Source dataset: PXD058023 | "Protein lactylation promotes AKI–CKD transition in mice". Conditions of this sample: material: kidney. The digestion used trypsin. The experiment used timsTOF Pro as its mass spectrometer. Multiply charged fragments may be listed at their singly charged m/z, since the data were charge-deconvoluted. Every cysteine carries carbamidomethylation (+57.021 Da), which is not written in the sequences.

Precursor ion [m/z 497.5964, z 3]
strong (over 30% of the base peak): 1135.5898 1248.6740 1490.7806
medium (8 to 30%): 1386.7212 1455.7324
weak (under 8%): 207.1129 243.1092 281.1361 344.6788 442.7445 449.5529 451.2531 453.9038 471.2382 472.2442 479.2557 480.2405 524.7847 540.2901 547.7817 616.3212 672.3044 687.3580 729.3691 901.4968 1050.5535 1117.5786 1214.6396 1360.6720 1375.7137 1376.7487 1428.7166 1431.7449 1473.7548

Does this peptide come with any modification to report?
The answer is yes: hydroxyisobutyrylation on K6.

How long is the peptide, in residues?
11 residues in total.

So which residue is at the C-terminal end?
Arginine, i.e. R.

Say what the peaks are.
b2+ 243.1092, y6++ 451.2531, y7++ 524.7847, y4+ 540.2901, y9-NH3++ 616.3212, y5+ 687.3580, y6+ 901.4968, y8-H2O+ 1117.5786, y8+ 1135.5898, y9+ 1248.6740, y10+ 1376.7487, p+ 1490.7806

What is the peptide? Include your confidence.
NQISFK[+86.0368]FDHLR (prob. 0.90)

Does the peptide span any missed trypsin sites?
The peptide contains none.

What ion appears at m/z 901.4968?
The ion observed at m/z 901.4968 is y6+. It represents the last 6 residues (KFDHLR), charge 1+.

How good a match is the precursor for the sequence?
The deviation from the calculated m/z of 497.5965 is -0.3 ppm.